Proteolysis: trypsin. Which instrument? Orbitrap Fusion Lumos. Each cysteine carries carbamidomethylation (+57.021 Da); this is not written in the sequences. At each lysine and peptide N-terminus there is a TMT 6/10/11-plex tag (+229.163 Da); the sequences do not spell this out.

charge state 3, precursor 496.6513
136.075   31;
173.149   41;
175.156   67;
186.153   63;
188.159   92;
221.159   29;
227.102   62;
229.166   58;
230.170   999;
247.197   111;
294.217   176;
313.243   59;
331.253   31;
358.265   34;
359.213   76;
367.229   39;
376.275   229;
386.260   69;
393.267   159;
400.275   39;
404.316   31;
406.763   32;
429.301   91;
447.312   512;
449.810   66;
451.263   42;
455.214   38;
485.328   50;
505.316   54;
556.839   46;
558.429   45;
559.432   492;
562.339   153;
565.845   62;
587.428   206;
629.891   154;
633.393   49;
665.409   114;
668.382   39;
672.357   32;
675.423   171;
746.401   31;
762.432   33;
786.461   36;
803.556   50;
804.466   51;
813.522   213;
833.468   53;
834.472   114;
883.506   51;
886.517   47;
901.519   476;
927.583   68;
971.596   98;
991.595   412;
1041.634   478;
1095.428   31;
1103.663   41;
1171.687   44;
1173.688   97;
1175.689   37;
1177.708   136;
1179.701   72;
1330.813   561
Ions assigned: 376.28: y(1) +K; 447.31: y(2) +A; 562.34: y(3) +D; 675.42: y(4) +L; 804.47: y(5) +E; 901.52: y(6) +P; 451.26: y(6)^2; 587.43: b(1) +K; 294.22: b(1)^2; 813.52: b(3) +PE; 1041.63: b(5) +LD; 556.84: b(6)^2 +A; 358.27: y(1)-18; 429.30: y(2)-18; 786.46: y(5)-18; 883.51: y(6)-18; 559.43: a(1); 227.10: internal PE; 455.21: internal PELD; 230.17: tag ion
Top candidate: KPELDAK (firm)
Mods: only the fixed ones
Molecular formula: C59[13C]12H121N12[15N]3O18
Calculated monoisotopic mass: 1486.9328 Da
Explained intensity: 56%
Bond coverage: 6 of 6
Neutral mass: 1486.932 Da
Order not shown by the fragments: none